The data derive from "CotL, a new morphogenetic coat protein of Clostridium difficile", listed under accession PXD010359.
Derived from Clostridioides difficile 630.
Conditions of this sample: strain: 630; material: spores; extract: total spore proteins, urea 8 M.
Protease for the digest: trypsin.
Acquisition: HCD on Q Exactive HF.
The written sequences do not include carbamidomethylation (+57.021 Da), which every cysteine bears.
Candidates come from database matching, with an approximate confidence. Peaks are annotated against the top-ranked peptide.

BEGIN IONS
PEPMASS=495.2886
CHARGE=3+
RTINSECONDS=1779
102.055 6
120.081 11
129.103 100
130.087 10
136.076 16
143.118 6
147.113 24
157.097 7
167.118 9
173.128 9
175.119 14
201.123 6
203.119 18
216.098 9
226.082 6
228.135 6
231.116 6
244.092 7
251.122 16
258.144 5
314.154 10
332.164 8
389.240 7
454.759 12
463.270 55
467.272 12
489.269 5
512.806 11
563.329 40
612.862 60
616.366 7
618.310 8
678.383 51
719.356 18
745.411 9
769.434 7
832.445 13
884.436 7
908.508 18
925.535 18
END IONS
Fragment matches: y1 = 175.119, y8 = 925.535, y8(2+) = 463.270, y9(2+) = 512.806, y10(2+) = 563.329, y11(2+) = 612.862, y12(2+) = 678.383, y8-NH3 = 908.508, y8-NH3(2+) = 454.759, int(VT-CO) = 173.128, int(VT) = 201.123, int(MV) = 231.116, int(MVT-H2O) = 314.154, int(MVT) = 332.164
Interpretation: KMVTVPANAQIRR
P(correct): 99%
Elemental formula: C63H114N22O17S
Monoisotopic mass: 1482.8453 Da
Bonds covered: 6 of 12
Source protein: Indolepyruvate oxidoreductase subunit IorA (iorA, Q181W5)
Residues: 189-201